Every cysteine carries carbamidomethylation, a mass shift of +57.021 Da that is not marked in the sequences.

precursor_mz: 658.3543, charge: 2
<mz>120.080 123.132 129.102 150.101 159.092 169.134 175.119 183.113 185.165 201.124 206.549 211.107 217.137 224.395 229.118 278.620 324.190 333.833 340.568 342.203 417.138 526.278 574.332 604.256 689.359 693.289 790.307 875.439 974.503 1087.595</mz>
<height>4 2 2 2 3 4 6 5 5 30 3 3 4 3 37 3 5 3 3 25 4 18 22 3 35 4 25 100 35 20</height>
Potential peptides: {"EVLVWDGQITR": "99%"}
Chemical formula: C59H94N16O18; Error: +0.6 ppm; Observed mass: 1314.694 Da; Order taken from the database: E1-V2, G7-T10
Peaks accounted for: [(159.092, "W immonium"), (175.119, "y_1"), (201.124, "a_2"), (211.107, "b_2-H2O"), (229.118, "b_2"), (324.190, "b_3-H2O"), (342.203, "b_3"), (574.332, "y_5"), (689.359, "y_6"), (875.439, "y_7"), (974.503, "y_8"), (1087.595, "y_9")]

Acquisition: The study covers Spodoptera frugiperda and Trichoplusia ni. The sample: strain: High Five; material: cells; extract: tryptic peptides, high pH reversed-phase prefractionated; method: MaxQuant Andromeda peak list, HCD FTMS. Protein cleavage by trypsin. Fragment m/z values are singly charged equivalents where a charge could be assigned, and as recorded otherwise.